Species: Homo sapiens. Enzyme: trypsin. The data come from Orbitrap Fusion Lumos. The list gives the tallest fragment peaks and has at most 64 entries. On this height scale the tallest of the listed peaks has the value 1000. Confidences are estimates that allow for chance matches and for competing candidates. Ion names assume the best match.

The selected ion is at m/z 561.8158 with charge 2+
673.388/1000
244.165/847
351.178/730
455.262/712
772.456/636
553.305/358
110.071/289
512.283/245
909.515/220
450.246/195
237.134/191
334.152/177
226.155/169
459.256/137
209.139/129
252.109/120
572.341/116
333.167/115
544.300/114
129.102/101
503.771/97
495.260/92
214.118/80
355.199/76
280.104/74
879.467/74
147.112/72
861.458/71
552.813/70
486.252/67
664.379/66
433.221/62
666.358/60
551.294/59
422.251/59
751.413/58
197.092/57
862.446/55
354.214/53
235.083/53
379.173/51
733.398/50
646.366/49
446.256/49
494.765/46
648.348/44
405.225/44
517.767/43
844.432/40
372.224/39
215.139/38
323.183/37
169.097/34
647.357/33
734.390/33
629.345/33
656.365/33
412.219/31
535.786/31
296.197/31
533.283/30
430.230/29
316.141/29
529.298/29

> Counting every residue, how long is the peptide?
Residue count: 10.

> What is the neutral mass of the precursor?
1121.617 Da, where the mass equals 2 times (m/z − 1.00728).

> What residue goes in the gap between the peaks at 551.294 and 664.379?
Delta = 113.085; match: leucine or isoleucine (L/I) (residue mass 113.084).

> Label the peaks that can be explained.
147.112: y1 +K, 244.165: y2 +P, 372.224: y3 +Q, 459.256: y4 +S, 572.341: y5 +L, 673.388: y6 +T, 772.456: y7 +V, 909.515: y8 +H, 455.262: y8^2, 512.283: y9^2 +N, 214.118: b2 +VN, 351.178: b3 +H, 450.246: b4 +V, 551.294: b5 +T, 664.379: b6 +L, 751.413: b7 +S, 879.467: b8 +Q, 129.102: y1-H2O, 226.155: y2-H2O, 354.214: y3-H2O, 355.199: y3-NH3, 656.365: y6-NH3, 446.256: y8-H2O^2, 503.771: y9-NH3^2, 197.092: b2-NH3, 333.167: b3-H2O, 334.152: b3-NH3, 433.221: b4-NH3, 533.283: b5-H2O, 646.366: b6-H2O, 647.357: b6-NH3, 733.398: b7-H2O, 734.390: b7-NH3, 861.458: b8-H2O, 862.446: b8-NH3, 323.183: a3, 422.251: a4, 552.813: parent-H2O^2, 553.305: parent-NH3^2, 209.139: int. HV-CO, 215.139: int. TL, 237.134: int. HV, 252.109: int. NH, 430.230: int. TLSQ, 110.071: H immonium

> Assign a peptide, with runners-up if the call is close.
VNHVTLSQPK - secure

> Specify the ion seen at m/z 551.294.
m/z 551.294 = b5; the first 5 residues (VNHVT), charge 1+.

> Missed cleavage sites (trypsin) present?
The peptide contains none.